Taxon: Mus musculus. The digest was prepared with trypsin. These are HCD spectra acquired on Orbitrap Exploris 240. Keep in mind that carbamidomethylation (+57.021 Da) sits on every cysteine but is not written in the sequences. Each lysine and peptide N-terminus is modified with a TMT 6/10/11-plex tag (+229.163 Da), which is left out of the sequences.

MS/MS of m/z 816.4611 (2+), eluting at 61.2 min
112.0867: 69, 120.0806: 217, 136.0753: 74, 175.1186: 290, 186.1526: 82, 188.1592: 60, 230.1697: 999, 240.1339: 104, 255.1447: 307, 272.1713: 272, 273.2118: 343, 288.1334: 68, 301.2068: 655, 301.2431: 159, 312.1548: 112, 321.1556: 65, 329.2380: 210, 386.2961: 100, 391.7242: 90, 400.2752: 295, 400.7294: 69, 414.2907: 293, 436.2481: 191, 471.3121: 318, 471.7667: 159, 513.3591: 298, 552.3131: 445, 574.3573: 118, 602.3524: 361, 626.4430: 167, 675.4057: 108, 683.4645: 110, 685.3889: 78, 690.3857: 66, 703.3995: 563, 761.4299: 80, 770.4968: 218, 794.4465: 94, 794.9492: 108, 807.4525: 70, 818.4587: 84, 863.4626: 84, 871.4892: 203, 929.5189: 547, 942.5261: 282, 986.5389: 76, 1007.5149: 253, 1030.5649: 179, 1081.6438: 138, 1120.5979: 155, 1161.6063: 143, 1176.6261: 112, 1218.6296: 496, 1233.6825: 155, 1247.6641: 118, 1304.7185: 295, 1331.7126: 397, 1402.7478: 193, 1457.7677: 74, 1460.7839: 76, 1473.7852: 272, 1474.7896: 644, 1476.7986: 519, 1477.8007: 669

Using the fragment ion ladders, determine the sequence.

A precursor at m/z 816.4611 with charge 2+ means a neutral mass of 1630.908 Da.

Reading the y ions from the C-terminus, with water plus a proton (19.018) as the start:
y1 175.1186: +156.1008 = R
y2 272.1713: +97.0527 = P
y ion 690.3857: +418.2144 = an unread stretch
y ion 761.4299: +71.0442 = A
y ion 929.5189: +168.0890 = possibly A + P (order not shown)
y ion 1030.5649: +101.0460 = T
y ion 1161.6063: +131.0414 = M
y ion 1218.6296: +57.0233 = G
y ion 1331.7126: +113.0830 = L/I
From the last y ion to the intact peptide (MH+): 300.20 = A with the terminal +229.16

Starting from a proton (1.007), the b series reads from the N-terminus:
b1 301.2068: +300.1995 = A with the terminal +229.16
b2 414.2907: +113.0839 = L/I
b3 471.3121: +57.0214 = G
b4 602.3524: +131.0403 = M
b5 703.3995: +101.0471 = T
b7 871.4892: +168.0897 = possibly A + P (order not shown)
b8 942.5261: +71.0369 = A
b10 1176.6261: +234.1000 = possibly A + Y, or F + S, or H + P (order not shown)
b11 1247.6641: +71.0380 = A
Whole peptide (MH+, less water) minus the last b ion: 366.24 = an unread stretch

The complement of y 272.1713 lies 113.09 from b 1247.6641: L/I

From these steps alone: ALGMT[168.0897]A[234.1000]ALPR. Each L may be isoleucine.

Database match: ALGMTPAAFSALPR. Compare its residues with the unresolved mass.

168.0897 Da is PA, whose residues add up to 168.090.
234.1000 Da is FS, whose residues add up to 234.100.
Calculated mass 1630.907 Da; observed 1630.908 Da.

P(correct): 99%
Marked peaks: y1 (175.1186) | y2 (272.1713) | y6 (690.3857) | y7 (761.4299) | y9 (929.5189) | y10 (1030.5649) | y11 (1161.6063) | y12 (1218.6296) | y13 (1331.7126) | b1 (301.2068) | b2 (414.2907) | b3 (471.3121) | b4 (602.3524) | b5 (703.3995) | b7 (871.4892) | b8 (942.5261) | b10 (1176.6261) | b11 (1247.6641) | y2-17 (255.1447) | b5-18 (685.3889) | a1 (273.2118) | a2 (386.2961) | a4 (574.3573) | a5 (675.4057) | parent-18^2 (807.4525) | internal-PAA (240.1339) | imm(R-17) (112.0867) | imm(F) (120.0806) | cleaved tag (230.1697)
Probably co-isolated: VALIGSPVDLTYR [z=2] - b2 (400.2752) | b3 (513.3591) | y4 (552.3131) | b4 (626.4430) | b5 (683.4645) | b6 (770.4968) | y7 (863.4626) | y9 (1007.5149) | b9 (1081.6438) | y10 (1120.5979) | y11 (1233.6825) | y12 (1304.7185)